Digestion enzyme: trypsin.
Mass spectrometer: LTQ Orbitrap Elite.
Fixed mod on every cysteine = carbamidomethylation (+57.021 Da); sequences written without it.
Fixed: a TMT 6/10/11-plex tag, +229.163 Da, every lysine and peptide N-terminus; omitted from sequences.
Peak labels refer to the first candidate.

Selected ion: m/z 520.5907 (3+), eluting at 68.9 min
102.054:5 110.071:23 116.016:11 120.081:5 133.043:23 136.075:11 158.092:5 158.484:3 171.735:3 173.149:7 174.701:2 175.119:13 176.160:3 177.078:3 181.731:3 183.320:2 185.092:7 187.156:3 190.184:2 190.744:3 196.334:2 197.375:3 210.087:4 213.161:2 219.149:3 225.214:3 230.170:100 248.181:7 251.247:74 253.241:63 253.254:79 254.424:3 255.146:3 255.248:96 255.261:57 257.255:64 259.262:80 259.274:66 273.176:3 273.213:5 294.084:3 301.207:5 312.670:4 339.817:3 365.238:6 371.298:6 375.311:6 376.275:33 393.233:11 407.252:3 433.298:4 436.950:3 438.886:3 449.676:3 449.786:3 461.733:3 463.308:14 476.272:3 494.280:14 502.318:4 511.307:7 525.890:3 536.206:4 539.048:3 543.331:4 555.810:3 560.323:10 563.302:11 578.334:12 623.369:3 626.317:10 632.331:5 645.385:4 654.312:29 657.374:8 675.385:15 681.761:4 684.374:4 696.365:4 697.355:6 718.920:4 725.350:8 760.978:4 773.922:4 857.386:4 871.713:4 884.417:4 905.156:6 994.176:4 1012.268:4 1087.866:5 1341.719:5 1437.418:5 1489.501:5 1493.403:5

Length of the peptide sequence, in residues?
9 residues in total.

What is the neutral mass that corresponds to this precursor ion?
1558.750 Da, i.e. (m/z − 1.00728) × 3.

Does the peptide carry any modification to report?
No, nothing to report.

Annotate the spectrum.
imm(C(cam))	133.04
imm(Y)	136.08
intact tag	230.17
a1	365.24
y1	376.28
b1	393.23
y2	463.31
b2-18	476.27
b2	494.28
y3-18	560.32
y3	578.33
a3	626.32
b3	654.31
y4-18	657.37
y4	675.39
a4	697.36
b4	725.35

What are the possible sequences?
YTCACPDSK [0.99]

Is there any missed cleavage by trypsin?
No missed cleavages.

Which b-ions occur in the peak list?
b1, b2, b3 and b4.

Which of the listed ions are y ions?
y1, y2, y3 and y4.